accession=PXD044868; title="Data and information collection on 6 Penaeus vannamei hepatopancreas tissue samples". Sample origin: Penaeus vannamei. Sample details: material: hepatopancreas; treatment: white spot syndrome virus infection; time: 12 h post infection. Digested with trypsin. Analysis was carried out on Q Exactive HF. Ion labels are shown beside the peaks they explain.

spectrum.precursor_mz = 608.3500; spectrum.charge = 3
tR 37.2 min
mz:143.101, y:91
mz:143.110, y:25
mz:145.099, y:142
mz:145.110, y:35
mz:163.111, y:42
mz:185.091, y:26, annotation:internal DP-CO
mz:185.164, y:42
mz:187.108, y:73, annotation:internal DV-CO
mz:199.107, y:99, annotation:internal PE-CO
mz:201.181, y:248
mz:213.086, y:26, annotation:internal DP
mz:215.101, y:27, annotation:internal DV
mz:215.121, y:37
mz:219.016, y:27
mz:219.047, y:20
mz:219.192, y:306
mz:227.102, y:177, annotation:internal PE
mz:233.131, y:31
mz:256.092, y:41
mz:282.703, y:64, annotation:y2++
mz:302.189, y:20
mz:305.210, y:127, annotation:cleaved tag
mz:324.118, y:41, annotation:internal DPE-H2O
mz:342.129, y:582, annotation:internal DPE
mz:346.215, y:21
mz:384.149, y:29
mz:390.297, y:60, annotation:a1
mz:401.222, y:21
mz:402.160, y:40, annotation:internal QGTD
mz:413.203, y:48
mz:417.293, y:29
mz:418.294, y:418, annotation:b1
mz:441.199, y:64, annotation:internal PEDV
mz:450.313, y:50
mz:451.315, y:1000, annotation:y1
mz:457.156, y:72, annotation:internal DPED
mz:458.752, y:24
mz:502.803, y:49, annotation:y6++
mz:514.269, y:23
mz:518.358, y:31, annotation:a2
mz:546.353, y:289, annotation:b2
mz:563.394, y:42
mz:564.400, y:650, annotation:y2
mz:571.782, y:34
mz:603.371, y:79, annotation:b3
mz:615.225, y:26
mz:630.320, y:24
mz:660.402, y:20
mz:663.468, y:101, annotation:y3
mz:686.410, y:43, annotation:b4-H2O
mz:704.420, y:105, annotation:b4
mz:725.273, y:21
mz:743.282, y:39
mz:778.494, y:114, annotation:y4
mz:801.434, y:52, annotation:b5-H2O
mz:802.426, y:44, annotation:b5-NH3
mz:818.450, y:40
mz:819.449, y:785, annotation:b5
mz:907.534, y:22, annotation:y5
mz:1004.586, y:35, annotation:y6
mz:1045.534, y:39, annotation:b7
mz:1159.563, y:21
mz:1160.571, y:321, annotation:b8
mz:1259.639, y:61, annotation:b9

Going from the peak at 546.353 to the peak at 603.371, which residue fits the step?
Subtraction gives 57.018, which matches the residue mass of glycine (G) (57.021).

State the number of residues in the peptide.
It has 11 residues.

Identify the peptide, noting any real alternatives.
(itraq8)-LQGTDPEDVIK(itraq8)
ID confidence: confident
Runners-up: n/a